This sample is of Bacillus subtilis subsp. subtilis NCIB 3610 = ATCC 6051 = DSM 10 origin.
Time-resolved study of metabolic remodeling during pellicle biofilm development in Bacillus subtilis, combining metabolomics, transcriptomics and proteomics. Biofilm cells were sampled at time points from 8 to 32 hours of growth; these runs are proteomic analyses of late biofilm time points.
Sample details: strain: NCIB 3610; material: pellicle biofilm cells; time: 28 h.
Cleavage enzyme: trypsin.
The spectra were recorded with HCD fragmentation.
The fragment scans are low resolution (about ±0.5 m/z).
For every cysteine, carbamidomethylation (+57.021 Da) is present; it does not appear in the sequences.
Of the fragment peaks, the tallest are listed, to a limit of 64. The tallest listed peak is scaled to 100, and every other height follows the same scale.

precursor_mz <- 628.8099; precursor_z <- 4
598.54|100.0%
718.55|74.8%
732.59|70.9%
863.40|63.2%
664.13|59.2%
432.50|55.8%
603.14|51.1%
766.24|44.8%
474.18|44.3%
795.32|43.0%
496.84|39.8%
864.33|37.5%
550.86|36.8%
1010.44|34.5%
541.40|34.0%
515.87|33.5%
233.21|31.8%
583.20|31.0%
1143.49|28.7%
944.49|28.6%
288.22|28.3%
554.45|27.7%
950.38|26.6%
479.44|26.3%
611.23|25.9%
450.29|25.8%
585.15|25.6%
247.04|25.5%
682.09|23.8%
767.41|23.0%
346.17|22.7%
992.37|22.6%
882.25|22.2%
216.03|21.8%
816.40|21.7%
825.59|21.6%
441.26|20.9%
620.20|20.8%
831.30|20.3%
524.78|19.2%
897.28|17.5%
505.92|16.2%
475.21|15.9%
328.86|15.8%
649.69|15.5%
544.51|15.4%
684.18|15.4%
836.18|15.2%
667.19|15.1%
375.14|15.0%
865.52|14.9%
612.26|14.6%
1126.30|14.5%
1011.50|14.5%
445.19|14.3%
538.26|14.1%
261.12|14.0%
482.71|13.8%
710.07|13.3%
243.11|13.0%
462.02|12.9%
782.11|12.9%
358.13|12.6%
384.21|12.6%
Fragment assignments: 346.17 y3 +GNR | 474.18 y4 +Q | 603.14 y5 +E | 766.24 y6 +Y | 863.40 y7 +P | 950.38 y8 +S | 243.11 b2 +IE | 684.18 b6 | 831.30 b7 +F | 944.49 b8 +L | 541.40 b9^2 +H | 598.54 b10^2 +N | 664.13 b11^2 +M | 732.59 b12^2 +H | 782.11 b13^2 +V | 825.59 b14^2 +S | 550.86 b14^3 | 583.20 b15^3 +P | 816.40 b14-H2O^2 | 475.21 y4 M+1 | 767.41 y6 M+1 | 864.33 y7 M+1
Call: IERGEVFLHNMHVSPYEQGNR
Estimated confidence: 99%
Modifications: none; Chemical formula: C109H166N34O33S; Calculated mass: 2511.2077 Da; Precursor error: +1.1 ppm; Matched intensity: 45%; Cleavages seen: 14 of 20; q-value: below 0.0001; Protein's organism: Bacillus subtilis